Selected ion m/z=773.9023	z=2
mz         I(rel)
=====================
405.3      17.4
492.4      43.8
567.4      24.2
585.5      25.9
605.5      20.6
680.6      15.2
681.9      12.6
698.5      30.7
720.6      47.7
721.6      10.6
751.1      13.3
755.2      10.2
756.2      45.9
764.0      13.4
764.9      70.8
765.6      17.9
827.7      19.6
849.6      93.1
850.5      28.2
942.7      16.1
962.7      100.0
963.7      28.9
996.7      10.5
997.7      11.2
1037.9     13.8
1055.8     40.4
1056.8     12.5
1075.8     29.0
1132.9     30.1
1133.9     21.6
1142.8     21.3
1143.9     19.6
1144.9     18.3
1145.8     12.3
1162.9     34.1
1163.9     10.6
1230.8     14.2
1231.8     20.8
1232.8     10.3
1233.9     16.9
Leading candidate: LAEASLLEDLSTER (99%)
Modifications: none; Molecular formula: C65H111N17O26; Monoisotopic mass: 1545.7886 Da; Bond coverage: 9 of 13; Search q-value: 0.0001; Precursor neutral mass: 1545.790 Da
Ion assignments:
| m/z | ion |
|---|---|
| 405.3 | y3 |
| 492.4 | y4 |
| 585.5 | b6 |
| 605.5 | y5 |
| 680.6 | b7-H2O |
| 698.5 | b7 |
| 720.6 | y6 |
| 721.6 | y6 isotope |
| 764.9 | p-H2O^2 |
| 827.7 | b8 |
| 849.6 | y7 |
| 850.5 | y7 isotope |
| 942.7 | b9 |
| 962.7 | y8 |
| 963.7 | y8 isotope |
| 1055.8 | b10 |
| 1056.8 | b10 isotope |
| 1075.8 | y9 |
| 1142.8 | b11 |
| 1162.9 | y10 |
| 1163.9 | y10 isotope |
| 1233.9 | y11 |

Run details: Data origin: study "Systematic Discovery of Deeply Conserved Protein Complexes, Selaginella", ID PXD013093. The origin of the sample is Selaginella moellendorffii. Sample details: run type: fraction series; material: green tissue; extract: native protein extract, size exclusion chromatography; fraction: SEC fraction 20. Peptides were produced with trypsin as the protease. Spectra were acquired on Orbitrap Fusion Lumos. Fragments were measured at unit resolution, so match them within 0.5 m/z.